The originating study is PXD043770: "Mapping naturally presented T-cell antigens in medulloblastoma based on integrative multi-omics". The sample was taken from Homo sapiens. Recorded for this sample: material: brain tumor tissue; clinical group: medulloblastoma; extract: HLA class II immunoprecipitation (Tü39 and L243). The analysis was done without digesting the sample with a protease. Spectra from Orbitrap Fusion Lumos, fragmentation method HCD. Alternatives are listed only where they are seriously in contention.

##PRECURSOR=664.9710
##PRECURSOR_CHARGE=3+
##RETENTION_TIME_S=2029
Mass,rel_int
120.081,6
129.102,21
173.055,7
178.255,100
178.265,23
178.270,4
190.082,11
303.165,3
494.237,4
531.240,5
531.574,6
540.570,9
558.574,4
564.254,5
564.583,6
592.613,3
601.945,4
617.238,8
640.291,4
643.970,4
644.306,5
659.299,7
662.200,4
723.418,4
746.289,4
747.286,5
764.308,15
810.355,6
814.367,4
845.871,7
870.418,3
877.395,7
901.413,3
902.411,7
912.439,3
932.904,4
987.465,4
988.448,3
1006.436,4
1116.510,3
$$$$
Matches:
#1 KDDEEFIESNKM[Oxidation]HAING: 99%
Chemical formula: C83H129N23O32S; Theoretical neutral mass: 1991.8895 Da; Cleavages seen: 8 of 16; Protein: Ceruloplasmin (CP, P00450); Organism: Homo sapiens; Neutral mass: 1991.891 Da
Fragment ions: 190.082 y2, 303.165 y3, 987.465 y9, 494.237 y9(2+), 1116.510 y10, 932.904 y16(2+), 617.238 b5, 764.308 b6, 877.395 b7, 1006.436 b8, 810.355 b13(2+), 845.871 b14(2+), 902.411 b15(2+), 173.055 y2-NH3, 747.286 b6-NH3, 659.299 precursor-NH3(3+), 120.081 imm F